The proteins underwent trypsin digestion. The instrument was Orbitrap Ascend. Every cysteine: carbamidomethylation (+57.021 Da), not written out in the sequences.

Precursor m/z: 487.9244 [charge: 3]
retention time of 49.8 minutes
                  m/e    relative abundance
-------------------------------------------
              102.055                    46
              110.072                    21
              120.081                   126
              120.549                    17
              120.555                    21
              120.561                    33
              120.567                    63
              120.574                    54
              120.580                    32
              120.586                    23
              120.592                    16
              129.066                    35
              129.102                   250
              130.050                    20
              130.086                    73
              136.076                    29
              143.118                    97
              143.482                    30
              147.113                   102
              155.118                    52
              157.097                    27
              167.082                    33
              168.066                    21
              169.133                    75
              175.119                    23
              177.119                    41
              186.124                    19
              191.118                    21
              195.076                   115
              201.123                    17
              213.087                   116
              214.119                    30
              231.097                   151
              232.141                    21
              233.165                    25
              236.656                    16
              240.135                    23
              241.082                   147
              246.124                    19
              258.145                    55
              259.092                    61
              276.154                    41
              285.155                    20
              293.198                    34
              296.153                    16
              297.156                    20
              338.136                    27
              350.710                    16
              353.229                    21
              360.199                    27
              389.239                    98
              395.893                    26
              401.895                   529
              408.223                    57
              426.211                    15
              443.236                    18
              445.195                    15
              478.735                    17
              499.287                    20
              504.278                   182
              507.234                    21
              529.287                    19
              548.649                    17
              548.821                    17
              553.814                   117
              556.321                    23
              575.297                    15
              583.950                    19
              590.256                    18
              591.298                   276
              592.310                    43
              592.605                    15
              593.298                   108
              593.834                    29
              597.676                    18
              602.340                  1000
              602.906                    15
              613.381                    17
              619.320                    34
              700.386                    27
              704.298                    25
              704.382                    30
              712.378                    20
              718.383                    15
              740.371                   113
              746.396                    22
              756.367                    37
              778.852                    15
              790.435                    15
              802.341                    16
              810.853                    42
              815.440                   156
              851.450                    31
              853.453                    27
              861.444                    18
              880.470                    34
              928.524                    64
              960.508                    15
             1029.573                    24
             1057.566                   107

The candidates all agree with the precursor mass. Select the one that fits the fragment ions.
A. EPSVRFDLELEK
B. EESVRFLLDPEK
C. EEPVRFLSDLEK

Choice C (EEPVRFLSDLEK).

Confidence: near certain, 99%
Matched peaks:
102.055: a_1
120.081: Imm-F
129.102: y_1-18
130.086: y_1-17
147.113: y_1
201.123: LS internal
231.097: a_2
241.082: b_2-18
258.145: y_2-18
259.092: b_2
276.154: y_2
296.153: y_5(2+)
297.156: b_5-18(2+)
338.136: b_3-18
353.229: PVR internal
389.239: y_3
401.895: y_10(3+)
445.195: SDLE internal
504.278: y_8(2+)
553.814: y_9(2+)
591.298: y_5
593.298: b_5-18
602.340: y_10(2+)
613.381: PVRFL internal
704.382: y_6
740.371: b_6-18
851.450: y_7
853.453: b_7-18